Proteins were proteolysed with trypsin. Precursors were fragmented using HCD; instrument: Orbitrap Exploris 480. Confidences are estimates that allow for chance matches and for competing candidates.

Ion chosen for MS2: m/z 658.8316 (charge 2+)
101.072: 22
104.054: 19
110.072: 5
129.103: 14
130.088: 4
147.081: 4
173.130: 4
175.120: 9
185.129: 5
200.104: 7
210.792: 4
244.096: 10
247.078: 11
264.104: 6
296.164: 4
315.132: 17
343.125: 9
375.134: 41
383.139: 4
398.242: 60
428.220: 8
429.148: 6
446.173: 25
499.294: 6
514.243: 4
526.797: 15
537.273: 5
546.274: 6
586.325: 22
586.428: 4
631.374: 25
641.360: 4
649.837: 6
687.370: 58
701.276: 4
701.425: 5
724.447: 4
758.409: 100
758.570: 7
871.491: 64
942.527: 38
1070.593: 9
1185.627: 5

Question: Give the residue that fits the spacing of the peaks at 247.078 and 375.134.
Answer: The two peaks differ by 128.056; this matches glutamine (Q), residue mass 128.059.

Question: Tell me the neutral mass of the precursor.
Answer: Applying (m/z − 1.00728) × 2 yields 1315.649 Da.

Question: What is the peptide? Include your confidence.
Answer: MDQALATSTPGPK, probability 99%

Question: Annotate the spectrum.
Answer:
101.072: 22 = immonium Q
104.054: 19 = immonium M
110.072: 5 = none
129.103: 14 = y1-H2O
130.088: 4 = y1-NH3
147.081: 4 = none
173.130: 4 = none
175.120: 9 = none
185.129: 5 = int(AL)
200.104: 7 = int(QA)
210.792: 4 = none
244.096: 10 = int(DQ)
247.078: 11 = b2
264.104: 6 = none
296.164: 4 = none
315.132: 17 = int(DQA)
343.125: 9 = none
375.134: 41 = b3
383.139: 4 = none
398.242: 60 = y4
428.220: 8 = none
429.148: 6 = b4-NH3
446.173: 25 = b4
499.294: 6 = y5
514.243: 4 = none
526.797: 15 = y11-H2O²⁺
537.273: 5 = none
546.274: 6 = none
586.325: 22 = y6
586.428: 4 = none
631.374: 25 = none
641.360: 4 = none
649.837: 6 = prec-H2O²⁺
687.370: 58 = y7
701.276: 4 = none
701.425: 5 = none
724.447: 4 = none
758.409: 100 = y8
758.570: 7 = none
871.491: 64 = y9
942.527: 38 = y10
1070.593: 9 = y11
1185.627: 5 = y12